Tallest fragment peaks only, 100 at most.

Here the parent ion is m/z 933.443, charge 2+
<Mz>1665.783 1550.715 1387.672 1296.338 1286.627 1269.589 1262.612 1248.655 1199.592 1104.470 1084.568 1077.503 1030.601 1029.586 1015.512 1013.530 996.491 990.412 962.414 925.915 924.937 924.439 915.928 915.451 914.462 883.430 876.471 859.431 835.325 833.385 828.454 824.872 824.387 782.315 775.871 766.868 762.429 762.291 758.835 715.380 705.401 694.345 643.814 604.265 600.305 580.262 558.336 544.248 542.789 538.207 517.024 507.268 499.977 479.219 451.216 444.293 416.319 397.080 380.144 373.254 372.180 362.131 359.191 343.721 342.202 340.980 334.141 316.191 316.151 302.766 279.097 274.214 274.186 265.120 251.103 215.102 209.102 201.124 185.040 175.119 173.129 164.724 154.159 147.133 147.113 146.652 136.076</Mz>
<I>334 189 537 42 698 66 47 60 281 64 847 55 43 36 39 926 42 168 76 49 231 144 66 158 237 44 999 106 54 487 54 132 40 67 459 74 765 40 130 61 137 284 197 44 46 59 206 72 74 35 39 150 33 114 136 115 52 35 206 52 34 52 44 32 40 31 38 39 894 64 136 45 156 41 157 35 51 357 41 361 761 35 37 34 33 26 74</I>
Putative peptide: TVDYTSDAHNGFNAVVR
Assignment confidence: 99%
Runners-up: nothing close
Mods: none | Cleavages seen: 15 of 16 | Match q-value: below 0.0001 | Observed mass: 1864.871 Da | Residues whose order the peaks leave open: T1-V2
Ion assignments:
- 175.119: y1
- 274.186: y2
- 373.254: y3
- 444.293: y4
- 558.336: y5
- 705.401: y6
- 762.429: y7
- 876.471: y8
- 1013.530: y9
- 507.268: y9^2+
- 1084.568: y10
- 542.789: y10^2+
- 1199.592: y11
- 600.305: y11^2+
- 1286.627: y12
- 643.814: y12^2+
- 1387.672: y13
- 694.345: y13^2+
- 1550.715: y14
- 775.871: y14^2+
- 1665.783: y15
- 833.385: y15^2+
- 201.124: b2
- 316.151: b3
- 479.219: b4
- 580.262: b5
- 782.315: b7
- 990.412: b9
- 1104.470: b10
- 859.431: y8-NH3
- 996.491: y9-NH3
- 1269.589: y12-NH3
- 766.868: y14-H2O^2+
- 824.387: y15-H2O^2+
- 824.872: y15-NH3^2+
- 173.129: a2
- 451.216: a4
- 924.439: parent-H2O^2+
- 924.937: parent-NH3^2+
- 209.102: int. AH
- 215.102: int. VD
- 251.103: int. DY-CO
- 265.120: int. YT
- 279.097: int. DY
- 380.144: int. DYT
- 136.076: Y immonium

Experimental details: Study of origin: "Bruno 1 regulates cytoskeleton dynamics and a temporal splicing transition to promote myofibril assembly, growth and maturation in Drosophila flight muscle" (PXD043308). organism=Drosophila melanogaster. Sample details: material: flight muscle. Digestion: trypsin. Spectra were acquired by HCD fragmentation; the instrument was Q Exactive HF.